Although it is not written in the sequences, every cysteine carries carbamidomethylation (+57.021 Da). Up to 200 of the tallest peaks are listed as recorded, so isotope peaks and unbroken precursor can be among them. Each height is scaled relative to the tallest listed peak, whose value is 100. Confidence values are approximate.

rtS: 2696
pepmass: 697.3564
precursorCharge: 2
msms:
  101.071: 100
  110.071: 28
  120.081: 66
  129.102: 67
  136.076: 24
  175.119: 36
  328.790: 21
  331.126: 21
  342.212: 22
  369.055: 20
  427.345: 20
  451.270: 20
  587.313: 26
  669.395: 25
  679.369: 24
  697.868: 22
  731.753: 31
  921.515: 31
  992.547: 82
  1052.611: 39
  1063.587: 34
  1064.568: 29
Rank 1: DSQAAK[GG]DLLYR
ID confidence: confident, 99%
Mods: a diglycine remnant of ubiquitin on K6; Bonds covered: 6 of 10; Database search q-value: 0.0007; Protein: Sorting nexin-32 (Snx32, Q80ZJ7); Protein positions: 300-310
Peak assignments:
m/z 101.071: Q immonium
m/z 136.076: Y immonium
m/z 175.119: y1
m/z 331.126: b3
m/z 451.270: y3
m/z 587.313: y9-H2O 2+
m/z 679.369: y5
m/z 921.515: y6
m/z 992.547: y7
m/z 1063.587: y8

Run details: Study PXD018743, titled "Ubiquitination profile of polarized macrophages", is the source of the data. The sample material stems from Mus musculus. Sample conditions: material: macrophages; treatment: lipopolysaccharide; extract: K-ε-GG ubiquitin remnant peptide enrichment. enzyme=trypsin. Fragmentation by HCD; spectra measured on Q Exactive.